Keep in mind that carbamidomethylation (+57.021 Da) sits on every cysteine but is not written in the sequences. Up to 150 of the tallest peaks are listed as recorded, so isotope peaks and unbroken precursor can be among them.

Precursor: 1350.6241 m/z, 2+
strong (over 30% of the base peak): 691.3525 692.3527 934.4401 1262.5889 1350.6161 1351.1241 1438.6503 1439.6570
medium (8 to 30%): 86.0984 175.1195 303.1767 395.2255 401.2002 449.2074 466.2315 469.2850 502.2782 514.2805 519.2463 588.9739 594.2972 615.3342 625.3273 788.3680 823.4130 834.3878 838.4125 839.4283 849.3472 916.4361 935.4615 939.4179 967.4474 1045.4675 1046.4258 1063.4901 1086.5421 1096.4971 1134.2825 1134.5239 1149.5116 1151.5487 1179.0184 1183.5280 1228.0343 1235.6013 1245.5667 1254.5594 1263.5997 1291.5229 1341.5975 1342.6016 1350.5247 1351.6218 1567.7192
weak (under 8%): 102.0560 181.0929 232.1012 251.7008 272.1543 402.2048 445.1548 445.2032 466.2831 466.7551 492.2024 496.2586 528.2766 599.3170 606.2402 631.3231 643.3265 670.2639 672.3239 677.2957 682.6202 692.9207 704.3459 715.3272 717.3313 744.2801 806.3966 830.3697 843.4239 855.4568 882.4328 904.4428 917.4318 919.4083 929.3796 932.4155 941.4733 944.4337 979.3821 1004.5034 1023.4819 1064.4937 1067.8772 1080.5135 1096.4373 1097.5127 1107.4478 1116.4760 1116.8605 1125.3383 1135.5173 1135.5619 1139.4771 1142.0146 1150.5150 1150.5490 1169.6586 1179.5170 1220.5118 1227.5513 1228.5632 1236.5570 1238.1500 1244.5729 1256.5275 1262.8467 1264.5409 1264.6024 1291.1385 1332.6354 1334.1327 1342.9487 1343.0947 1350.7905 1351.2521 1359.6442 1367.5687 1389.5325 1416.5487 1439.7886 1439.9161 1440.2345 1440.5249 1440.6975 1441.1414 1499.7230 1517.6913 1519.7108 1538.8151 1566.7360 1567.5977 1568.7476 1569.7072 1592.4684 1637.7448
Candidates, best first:
1. TELGIEYQEAQPSASEEFPQYQR (0.99)
Formula: C118H174N30O43 | Calculated mass: 2699.2351 Da | Intensity explained: 64% | Cleavages seen: 21 of 22 | Source protein: ABC transporter (HFX_1477, I3R4M5) | Protein positions: 85-107 | Measured neutral mass: 2699.234 Da | Order not shown by the fragments: T1-E2
Annotated peaks: 86.10: Imm-L/I, 175.12: y1, 303.18: y2, 401.20: b4, 449.21: y3-NH3, 466.23: y3, 492.20: internal YQEA, 514.28: b5, 594.30: y4, 615.33: a6, 625.33: b6-H2O, 643.33: b6, 691.35: y5, 692.35: y5 isotope, 788.37: b7-H2O, 806.40: b7, 838.41: y6, 916.44: b8-H2O, 917.43: b8-H2O isotope, 934.44: b8, 939.42: y16-NH3 2+, 967.45: y7, 1045.47: b9-H2O, 1063.49: b9, 1064.49: b9 isotope, 1096.50: y8, 1134.52: b10, 1135.52: b10 isotope, 1142.01: y19-NH3 2+, 1150.55: y19 2+, 1179.02: y20 2+, 1179.52: y20 2+ isotope, 1183.53: y9, 1235.60: y21 2+, 1236.56: y10-H2O, 1244.57: b11-H2O, 1245.57: b11-NH3, 1254.56: y10, 1262.59: b11, 1263.60: b11 isotope, 1264.60: b11 2nd isotope, 1341.60: y11, 1342.60: b12-NH3, 1350.62: prec 2+, 1351.12: prec 2+ isotope, 1351.62: prec 2+ 2nd isotope, 1359.64: b12, 1438.65: y12, 1439.66: y12 isotope, 1499.72: b14-H2O, 1517.69: b14, 1566.74: y13, 1637.74: y14

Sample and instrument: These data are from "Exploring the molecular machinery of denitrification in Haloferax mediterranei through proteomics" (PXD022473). Organism of origin: Haloferax mediterranei ATCC 33500. The sample: strain: R-4 (ATCC 33500); material: membrane fraction (detergent micelles); genotype: wild type; treatment: anaerobic with 50 mM nitrate (denitrifying); time: 6 days anaerobic incubation; medium: 20% salt water with 0.5% yeast extract; extract: Triton X-100 solubilised membrane proteins; method: reversed-phase peptide LC, positive ESI QTOF, Auto MS/MS. The protein sample was treated with trypsin for digestion. The fragments were produced by CID.